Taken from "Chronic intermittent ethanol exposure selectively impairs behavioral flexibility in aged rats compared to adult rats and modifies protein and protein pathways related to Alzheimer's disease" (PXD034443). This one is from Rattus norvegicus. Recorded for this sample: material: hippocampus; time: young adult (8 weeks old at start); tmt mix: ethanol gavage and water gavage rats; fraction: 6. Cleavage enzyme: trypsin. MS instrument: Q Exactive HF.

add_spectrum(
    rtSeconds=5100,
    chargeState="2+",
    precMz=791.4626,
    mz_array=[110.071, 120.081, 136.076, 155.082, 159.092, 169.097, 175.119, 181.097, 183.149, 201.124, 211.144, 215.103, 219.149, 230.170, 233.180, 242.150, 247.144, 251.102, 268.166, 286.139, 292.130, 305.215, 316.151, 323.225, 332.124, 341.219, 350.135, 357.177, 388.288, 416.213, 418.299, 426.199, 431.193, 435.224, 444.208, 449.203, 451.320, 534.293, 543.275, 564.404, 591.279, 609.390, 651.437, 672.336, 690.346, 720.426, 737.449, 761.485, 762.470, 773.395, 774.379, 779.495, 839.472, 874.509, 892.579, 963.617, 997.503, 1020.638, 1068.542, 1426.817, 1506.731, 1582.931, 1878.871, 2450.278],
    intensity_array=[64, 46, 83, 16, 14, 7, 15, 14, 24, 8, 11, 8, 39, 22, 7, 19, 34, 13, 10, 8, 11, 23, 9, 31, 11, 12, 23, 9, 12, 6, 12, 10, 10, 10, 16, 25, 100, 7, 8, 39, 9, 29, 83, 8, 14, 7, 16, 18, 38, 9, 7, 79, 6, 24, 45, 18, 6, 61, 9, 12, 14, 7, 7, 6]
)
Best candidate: VFSDIGAIQSLK[TMTpro] (confidence 0.99)
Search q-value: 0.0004
Protein match: NAD(+) hydrolase SARM1 (Sarm1, D3ZUM2)
Residues: 364-375
Taxon: Rattus norvegicus
Stretches of unproven order: V1-F2, S3-D4
Ion assignments: {"immonium F": 120.081, "internal SL": 201.124, "a2": 219.149, "internal IQ": 242.150, "b2": 247.144, "internal DIG": 286.139, "cleaved tag": 305.215, "internal SDI": 316.151, "internal FSD-H2O": 332.124, "internal FSD": 350.135, "internal DIGA": 357.177, "b4-H2O": 431.193, "b4": 449.203, "y1": 451.320, "y2": 564.404, "y3": 651.437, "b7-H2O": 672.336, "b7": 690.346, "y4-H2O": 761.485, "y4-NH3": 762.470, "y4": 779.495, "y5": 892.579, "y6": 963.617, "y7": 1020.638}